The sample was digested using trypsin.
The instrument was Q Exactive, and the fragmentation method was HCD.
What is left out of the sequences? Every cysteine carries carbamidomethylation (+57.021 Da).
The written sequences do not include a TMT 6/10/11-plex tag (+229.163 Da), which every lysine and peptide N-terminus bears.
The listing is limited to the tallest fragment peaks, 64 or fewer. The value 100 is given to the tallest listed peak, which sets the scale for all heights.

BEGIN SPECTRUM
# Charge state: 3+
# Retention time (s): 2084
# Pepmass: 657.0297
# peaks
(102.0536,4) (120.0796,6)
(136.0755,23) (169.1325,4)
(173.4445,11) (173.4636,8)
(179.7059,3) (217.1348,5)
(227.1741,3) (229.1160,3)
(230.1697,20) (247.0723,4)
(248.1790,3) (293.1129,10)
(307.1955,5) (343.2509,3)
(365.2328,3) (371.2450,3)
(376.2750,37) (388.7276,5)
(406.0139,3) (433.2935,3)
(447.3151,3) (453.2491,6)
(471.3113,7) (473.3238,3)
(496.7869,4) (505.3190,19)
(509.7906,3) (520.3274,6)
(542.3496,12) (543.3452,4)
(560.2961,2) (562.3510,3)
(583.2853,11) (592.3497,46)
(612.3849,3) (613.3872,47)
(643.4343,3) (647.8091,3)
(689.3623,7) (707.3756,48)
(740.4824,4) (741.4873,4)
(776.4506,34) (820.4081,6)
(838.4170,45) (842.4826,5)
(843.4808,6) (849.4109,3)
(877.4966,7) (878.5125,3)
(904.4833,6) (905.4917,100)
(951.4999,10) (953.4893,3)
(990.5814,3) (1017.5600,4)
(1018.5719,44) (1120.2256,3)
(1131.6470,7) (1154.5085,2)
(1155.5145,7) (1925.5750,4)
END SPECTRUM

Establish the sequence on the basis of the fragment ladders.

Neutral precursor mass: 1968.067 Da, from m/z 657.0297 at charge 3+.

y series (read from the C-terminus; start 19.018, water plus a proton):
y1 376.2750: +357.2572 = K(+229.16)
y2 505.3190: +129.0440 = E
y3 592.3497: +87.0307 = S
y4 707.3756: +115.0259 = D
y5 838.4170: +131.0414 = M
y6 951.4999: +113.0829 = L/I
Difference between MH+ and the last y ion: 1017.57 = a gap (residues unknown)

Here is the b series, read from the N-terminus and starting from a proton (1.007):
b1 343.2509: +342.2436 = L/I with the terminal +229.16
b2 471.3113: +128.0604 = Q
b3 542.3496: +71.0383 = A
b4 613.3872: +71.0376 = A
b5 776.4506: +163.0634 = Y
b6 905.4917: +129.0411 = E
b7 1018.5719: +113.0802 = L/I

The peptide IQAAYELLMDSEK is the match, with a theoretical mass of 1968.064 Da. The ladders do not distinguish L from I.

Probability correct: 99%
Assigned peaks: 102.0536 is immonium E, 136.0755 is immonium Y, 227.1741 is internal LL, 230.1697 is cleaved tag, 247.0723 is internal MD, 293.1129 is internal YE, 343.2509 is b1, 376.2750 is y1, 471.3113 is b2, 505.3190 is y2, 542.3496 is b3, 592.3497 is y3, 613.3872 is b4, 689.3623 is y4-H2O, 707.3756 is y4, 776.4506 is b5, 820.4081 is y5-H2O, 838.4170 is y5, 877.4966 is a6, 905.4917 is b6, 951.4999 is y6, 990.5814 is a7, 1018.5719 is b7